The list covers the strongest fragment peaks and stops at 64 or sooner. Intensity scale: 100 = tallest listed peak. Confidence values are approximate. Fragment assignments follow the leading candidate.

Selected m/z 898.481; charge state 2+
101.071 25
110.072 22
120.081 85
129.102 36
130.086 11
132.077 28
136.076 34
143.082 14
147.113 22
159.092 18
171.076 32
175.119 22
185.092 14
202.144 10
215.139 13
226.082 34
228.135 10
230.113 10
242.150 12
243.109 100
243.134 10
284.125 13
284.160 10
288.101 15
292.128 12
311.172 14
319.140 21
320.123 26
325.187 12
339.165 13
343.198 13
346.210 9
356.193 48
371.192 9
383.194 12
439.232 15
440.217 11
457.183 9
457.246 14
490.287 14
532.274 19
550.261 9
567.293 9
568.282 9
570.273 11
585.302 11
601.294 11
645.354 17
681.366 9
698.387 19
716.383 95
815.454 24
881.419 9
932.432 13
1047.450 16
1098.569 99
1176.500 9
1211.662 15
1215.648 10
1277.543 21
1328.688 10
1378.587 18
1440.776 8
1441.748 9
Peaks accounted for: 101.07 -> immonium Q, 129.10 -> y1-H2O, 130.09 -> y1-NH3, 147.11 -> y1, 215.14 -> int LT, 226.08 -> b2-NH3, 230.11 -> int TQ, 242.15 -> int QL, 243.11 -> b2, 243.13 -> int EL, 284.13 -> int PAD, 325.19 -> int QLT-H2O, 339.17 -> b3-NH3, 343.20 -> int QLT, 356.19 -> b3, 383.19 -> int PADV, 439.23 -> b4-H2O, 440.22 -> b4-NH3, 457.25 -> b4, 490.29 -> y4, 567.29 -> b5-H2O, 568.28 -> b5-NH3, 585.30 -> b5, 681.37 -> b6-NH3, 698.39 -> b6, 716.38 -> y6, 815.45 -> y7, 1098.57 -> y10, 1211.66 -> y11, 1440.78 -> y13
What it could be:
* NQLTQLPADVPETELK (prob. 99%)
Calculated monoisotopic mass: 1794.9363 Da
Cleavages seen: 9 of 15
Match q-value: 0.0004
From protein: Translation initiation factor eIF2B subunit delta (eIF2Bdelta, Q8MPP1)
Organism: Drosophila melanogaster
Stretches of unproven order: N1-Q2, P7-D9, P11-E12, T13-L15

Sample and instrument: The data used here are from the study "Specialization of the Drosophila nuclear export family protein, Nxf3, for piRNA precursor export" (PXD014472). Biological source: Drosophila melanogaster. Sample conditions: strain: w1118; material: ovary; genotype: wild type (control); time: 3-5 days old; treatment: Nxf3 immunoprecipitation; extract: anti-Nxf3 immunoprecipitate, on-bead trypsin digest. Protease for the digest: trypsin. The instrument was Q Exactive HF, and the fragmentation method was HCD.